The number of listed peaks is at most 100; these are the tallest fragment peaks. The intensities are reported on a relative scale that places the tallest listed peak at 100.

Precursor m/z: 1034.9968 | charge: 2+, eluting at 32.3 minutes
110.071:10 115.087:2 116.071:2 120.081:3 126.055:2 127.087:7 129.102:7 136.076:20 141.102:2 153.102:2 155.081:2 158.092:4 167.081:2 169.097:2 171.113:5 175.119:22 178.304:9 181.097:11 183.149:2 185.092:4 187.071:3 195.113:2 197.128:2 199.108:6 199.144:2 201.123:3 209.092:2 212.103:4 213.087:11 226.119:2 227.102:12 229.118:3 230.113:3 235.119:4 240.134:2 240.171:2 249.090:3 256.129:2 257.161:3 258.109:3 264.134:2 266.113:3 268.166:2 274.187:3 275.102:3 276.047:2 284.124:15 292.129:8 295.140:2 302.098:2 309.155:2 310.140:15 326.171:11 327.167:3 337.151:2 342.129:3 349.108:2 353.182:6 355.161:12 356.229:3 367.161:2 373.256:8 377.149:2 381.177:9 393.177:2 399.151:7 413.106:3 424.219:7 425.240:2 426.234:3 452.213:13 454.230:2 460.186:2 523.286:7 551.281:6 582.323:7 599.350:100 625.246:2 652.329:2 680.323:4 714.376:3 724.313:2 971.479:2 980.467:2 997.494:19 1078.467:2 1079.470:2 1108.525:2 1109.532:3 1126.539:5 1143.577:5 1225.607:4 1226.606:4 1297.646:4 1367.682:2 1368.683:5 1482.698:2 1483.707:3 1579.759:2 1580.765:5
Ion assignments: 175.119 is y1+ +R, 274.187 is y2+ +V, 373.256 is y3+ +V, 599.350 is y5+ +PE, 714.376 is y6+ +D, 997.494 is y9+ +PGE, 1126.539 is y10+ +E, 1225.607 is y11+ +V, 1367.682 is y13+ +AA, 1482.698 is y14+ +D, 1579.759 is y15+ +P, 292.129 is b2+ +YQ, 393.177 is b3+ +T, 158.092 is y1-NH3+, 257.161 is y2-NH3+, 356.229 is y3-NH3+, 582.323 is y5-NH3+, 980.467 is y9-NH3+, 1108.525 is y10-H2O+, 275.102 is b2-NH3+, 264.134 is a2+, 127.087 is internal-PG-CO, 155.081 is internal-PG, 171.113 is internal-AV, 181.097 is internal-TP-H2O, 185.092 is internal-PD-CO, 187.071 is internal-DA, 195.113 is internal-PP, 199.108 is internal-TP, 199.144 is internal-VV, 201.123 is internal-VE-CO, 209.092 is internal-EP-H2O, 212.103 is internal-QT-H2O, 213.087 is internal-PD, 227.102 is internal-EP, 229.118 is internal-VE, 230.113 is internal-QT, 258.109 is internal-DAA, 284.124 is internal-PDA, 302.098 is internal-GED, 309.155 is internal-QTP-H2O, 310.140 is internal-PPD, 326.171 is internal-VEP, 327.167 is internal-QTP, 342.129 is internal-EDP, 355.161 is internal-PDAA, 381.177 is internal-PPDA, 399.151 is internal-PGED, 424.219 is internal-QTPP, 425.240 is internal-PEVV, 452.213 is internal-PPDAA, 454.230 is internal-PDAAV, 551.281 is internal-PPDAAV, 625.246 is internal-PGEDPE, 136.076 is Imm-Y, 1109.532 is y10-H2O+ 13C, 1226.606 is y11+ 13C, 1483.707 is y14+ 13C
Plausible peptides:
1. YQTPPDAAVEPGEDPEVVR - 0.99
Modified residues: none; Molecular formula: C90H137N23O33; Monoisotopic mass: 2067.9749 Da; Matched intensity: 77%; Bonds covered: 13 of 18; Stretches of unproven order: Y1-Q2, P11-E13, P15-E16

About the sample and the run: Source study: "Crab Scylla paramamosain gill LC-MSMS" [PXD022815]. Species sampled: Scylla paramamosain. Proteins were digested with trypsin. Instrument used: Orbitrap Fusion Lumos. Fragmentation used: HCD.